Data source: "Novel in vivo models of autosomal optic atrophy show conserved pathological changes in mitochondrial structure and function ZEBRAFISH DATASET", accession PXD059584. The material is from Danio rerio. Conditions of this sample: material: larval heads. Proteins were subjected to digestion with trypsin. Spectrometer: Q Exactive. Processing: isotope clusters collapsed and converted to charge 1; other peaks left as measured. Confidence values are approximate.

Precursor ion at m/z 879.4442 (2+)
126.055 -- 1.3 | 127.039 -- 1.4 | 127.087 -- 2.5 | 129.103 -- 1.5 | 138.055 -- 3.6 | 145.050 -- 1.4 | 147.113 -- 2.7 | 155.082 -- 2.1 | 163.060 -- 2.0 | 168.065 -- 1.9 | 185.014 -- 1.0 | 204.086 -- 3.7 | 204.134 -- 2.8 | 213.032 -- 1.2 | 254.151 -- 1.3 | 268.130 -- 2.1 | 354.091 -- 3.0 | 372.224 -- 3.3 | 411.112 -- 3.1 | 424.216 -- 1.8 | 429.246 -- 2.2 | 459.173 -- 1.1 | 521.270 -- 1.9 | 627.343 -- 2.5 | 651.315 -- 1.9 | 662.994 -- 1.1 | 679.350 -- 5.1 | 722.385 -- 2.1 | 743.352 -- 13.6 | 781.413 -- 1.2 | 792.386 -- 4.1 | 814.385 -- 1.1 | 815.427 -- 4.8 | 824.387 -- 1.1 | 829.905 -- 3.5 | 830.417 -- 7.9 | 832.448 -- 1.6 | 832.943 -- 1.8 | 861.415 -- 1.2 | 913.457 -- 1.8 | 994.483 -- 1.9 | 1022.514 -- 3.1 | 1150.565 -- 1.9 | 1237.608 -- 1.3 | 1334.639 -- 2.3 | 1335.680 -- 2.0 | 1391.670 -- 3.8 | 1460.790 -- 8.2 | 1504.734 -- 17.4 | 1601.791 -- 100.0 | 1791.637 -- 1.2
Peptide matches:
1. VGPP[Oxidation]GPSGASGPPGPTGPAGK: high, 90%
Modified residues: oxidation on P4
Molecular formula: C76H120N22O26
Error: -0.3 ppm
Intensity explained: 66%
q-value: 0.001
Species: Danio rerio
Precursor neutral mass: 1756.874 Da
Residues the ladder does not order: G8-A9, S10-P12, P13-G14, P15-T16, P18-A19
What each peak is:
| m/z | ion |
|---|---|
| 1601.791 | y19 |
| 1504.734 | y18 |
| 792.386 | y19-H2O²⁺ |
| 1391.670 | y17 |
| 829.905 | y20²⁺ |
| 372.224 | y4 |
| 1022.514 | y12 |
| 204.134 | y2 |
| 147.113 | y1 |
| 627.343 | y7 |
| 127.087 | int GP-CO |
| 429.246 | y5 |
| 155.082 | int GP |
| 268.130 | int GPP[Oxidation] |
| 521.270 | b6 |
| 1150.565 | y14 |
| 424.216 | b5 |
| 129.103 | a2 |
| 254.151 | b3 |
| 1237.608 | y15 |
| 781.413 | y9 |